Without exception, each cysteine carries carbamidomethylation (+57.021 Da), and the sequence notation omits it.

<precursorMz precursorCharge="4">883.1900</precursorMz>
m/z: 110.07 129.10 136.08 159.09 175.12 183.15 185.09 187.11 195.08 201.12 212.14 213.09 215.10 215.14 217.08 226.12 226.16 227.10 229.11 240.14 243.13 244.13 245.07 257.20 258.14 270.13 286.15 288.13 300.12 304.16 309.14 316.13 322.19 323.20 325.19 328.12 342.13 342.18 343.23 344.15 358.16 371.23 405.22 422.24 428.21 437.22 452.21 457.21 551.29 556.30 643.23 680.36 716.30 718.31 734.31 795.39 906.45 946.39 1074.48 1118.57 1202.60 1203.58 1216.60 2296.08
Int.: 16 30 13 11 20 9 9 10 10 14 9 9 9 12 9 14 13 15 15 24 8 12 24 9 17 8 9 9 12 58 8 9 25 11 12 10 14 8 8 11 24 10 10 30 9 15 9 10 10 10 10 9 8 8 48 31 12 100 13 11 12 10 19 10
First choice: GSLLEDVVPPINPPKEIDDPSDKKPDEWDER, 90%
Modified residues: none; Molecular formula: C155H241N39O55; Theoretical neutral mass: 3528.7260 Da; Error: +1.4 ppm; Intensity explained: 46%; Bonds covered: 10 of 30; Protein: Calmegin (CLGN, G1SRB3); Residues: 284-314; Species: Oryctolagus cuniculus
Peak annotations: 175.12 = y1, 304.16 = y2, 734.31 = y5, 946.39 = y7, 1074.48 = y8, 1202.60 = y9, 2296.08 = y19, 906.45 = y23^3+, 258.14 = b3, 371.23 = b4, 286.15 = y2-H2O, 716.30 = y5-H2O, 240.14 = b3-H2O, 300.12 = int DPS, 342.13 = int PDE, 358.16 = int LED, 422.24 = int PPIN, 428.21 = int PSDK, 643.23 = int PDEWD, 159.09 = imm(W)

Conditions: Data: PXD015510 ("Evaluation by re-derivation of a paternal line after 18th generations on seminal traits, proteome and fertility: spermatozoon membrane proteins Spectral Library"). Species sampled: Oryctolagus cuniculus cuniculus. Sample details: strain: paternal line R; material: spermatozoa. Digestion: trypsin. These spectra were measured on TripleTOF 5600.